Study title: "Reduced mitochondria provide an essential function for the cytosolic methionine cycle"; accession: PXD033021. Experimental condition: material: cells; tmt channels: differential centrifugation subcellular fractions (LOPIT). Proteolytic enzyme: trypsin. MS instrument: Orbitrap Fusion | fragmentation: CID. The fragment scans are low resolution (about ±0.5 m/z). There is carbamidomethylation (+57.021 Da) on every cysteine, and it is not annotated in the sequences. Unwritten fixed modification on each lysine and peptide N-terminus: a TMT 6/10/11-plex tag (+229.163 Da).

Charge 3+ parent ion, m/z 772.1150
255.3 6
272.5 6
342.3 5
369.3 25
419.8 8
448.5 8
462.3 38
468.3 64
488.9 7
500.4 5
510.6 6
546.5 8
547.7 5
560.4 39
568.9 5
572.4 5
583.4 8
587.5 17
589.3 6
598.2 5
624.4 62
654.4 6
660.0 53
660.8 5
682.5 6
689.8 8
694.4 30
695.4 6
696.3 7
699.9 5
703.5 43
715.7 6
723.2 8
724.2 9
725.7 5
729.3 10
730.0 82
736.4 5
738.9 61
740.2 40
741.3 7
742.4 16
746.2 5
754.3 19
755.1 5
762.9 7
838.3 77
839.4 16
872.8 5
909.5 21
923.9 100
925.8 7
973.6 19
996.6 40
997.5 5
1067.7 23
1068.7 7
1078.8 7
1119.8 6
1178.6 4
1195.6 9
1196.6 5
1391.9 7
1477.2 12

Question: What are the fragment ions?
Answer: 255.3 y2-NH3; 369.3 y3; 419.8 y8²⁺; 462.3 b5²⁺; 468.3 y4; 560.4 b7²⁺; 583.4 y5; 587.5 b1; 589.3 y12-H2O²⁺; 624.4 b8²⁺; 654.4 y6; 660.0 b9²⁺; 694.4 b10-H2O²⁺; 703.5 b10²⁺; 730.0 b11-H2O²⁺; 738.9 b11²⁺; 838.3 y8; 839.4 y8+i; 909.5 y9; 923.9 b15²⁺; 973.6 b16²⁺; 996.6 y10; 997.5 y10+i; 1067.7 y11; 1068.7 y11+i; 1119.8 b7; 1178.6 y12-NH3; 1195.6 y12; 1196.6 y12+i; 1391.9 y14

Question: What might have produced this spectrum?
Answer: KPAPAPVQASAPSADVPPR
Match probability: 99%

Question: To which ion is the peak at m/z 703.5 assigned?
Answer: m/z 703.5 is b10²⁺: the first 10 residues (KPAPAPVQAS), charge 2+.